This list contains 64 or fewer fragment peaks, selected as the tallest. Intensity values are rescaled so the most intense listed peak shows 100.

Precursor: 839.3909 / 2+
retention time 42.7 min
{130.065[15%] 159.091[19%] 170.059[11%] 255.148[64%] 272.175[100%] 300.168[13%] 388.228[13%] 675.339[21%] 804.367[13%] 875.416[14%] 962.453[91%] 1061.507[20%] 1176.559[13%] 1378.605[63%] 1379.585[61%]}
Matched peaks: 272.175 is a2; 962.453 is y9; 1378.605 is y13; 675.339 is y6; 1061.507 is y10; 159.091 is imm. W; 875.416 is y8; 388.228 is y3; 1176.559 is y11; 300.168 is b2; 804.367 is y7
Match: WLSDDVSAEASENVR
Estimated confidence: confident, 99%
Mods: none; Monoisotopic mass: 1676.7642 Da; Bonds covered: 8 of 14; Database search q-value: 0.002

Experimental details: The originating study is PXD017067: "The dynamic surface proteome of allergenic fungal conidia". Protein cleavage by trypsin. Which instrument? Q Exactive.